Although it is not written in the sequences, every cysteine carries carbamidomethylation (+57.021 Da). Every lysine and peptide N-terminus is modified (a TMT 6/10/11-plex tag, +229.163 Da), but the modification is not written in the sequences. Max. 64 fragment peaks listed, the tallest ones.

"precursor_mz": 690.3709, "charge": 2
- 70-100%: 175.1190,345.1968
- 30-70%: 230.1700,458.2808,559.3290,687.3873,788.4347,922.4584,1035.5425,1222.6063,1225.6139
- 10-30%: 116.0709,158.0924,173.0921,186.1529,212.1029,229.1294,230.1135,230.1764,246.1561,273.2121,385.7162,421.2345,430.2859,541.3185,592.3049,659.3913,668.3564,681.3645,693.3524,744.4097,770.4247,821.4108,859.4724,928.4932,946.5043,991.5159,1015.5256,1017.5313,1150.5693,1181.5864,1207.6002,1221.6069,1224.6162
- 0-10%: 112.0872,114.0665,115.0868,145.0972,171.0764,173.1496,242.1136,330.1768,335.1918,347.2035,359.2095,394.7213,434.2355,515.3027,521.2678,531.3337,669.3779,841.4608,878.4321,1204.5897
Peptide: DLTQTASSTAR (confident)
Formula: C53[13C]4H99N16[15N]O22; Calculated monoisotopic mass: 1378.7255 Da; Error: +1.3 ppm; Cleavages seen: 10 of 10; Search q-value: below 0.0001; Protein: Myoferlin (MYOF, Q9NZM1); Organism: Homo sapiens; Neutral mass: 1378.727 Da; Order taken from the database: none
Identified fragments:
112.0872 → immonium R-NH3
145.0972 → int. TA-CO
158.0924 → y1-NH3
173.0921 → int. TA
175.1190 → y1
212.1029 → int. TQ-H2O
229.1294 → y2-NH3
230.1135 → int. TQ
230.1700 → intact tag
246.1561 → y2
330.1768 → y3-NH3
345.1968 → b1
347.2035 → y3
430.2859 → a2
434.2355 → y4
458.2808 → b2
521.2678 → y5
531.3337 → a3
541.3185 → b3-H2O
559.3290 → b3
592.3049 → y6
659.3913 → a4
669.3779 → b4-H2O
681.3645 → prec-H2O 2+
687.3873 → b4
693.3524 → y7
770.4247 → b5-H2O
788.4347 → b5
821.4108 → y8
841.4608 → b6-H2O
859.4724 → b6
922.4584 → y9
928.4932 → b7-H2O
946.5043 → b7
1015.5256 → b8-H2O
1017.5313 → y10-H2O
1035.5425 → y10

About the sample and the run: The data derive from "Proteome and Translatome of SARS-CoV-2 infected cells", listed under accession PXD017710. The biological material was derived from Homo sapiens. Sample details: run type: fraction series; material: cells; fraction: 3. Digestion was done with trypsin. Instrument used: Q Exactive HF. Fragmentation used: HCD.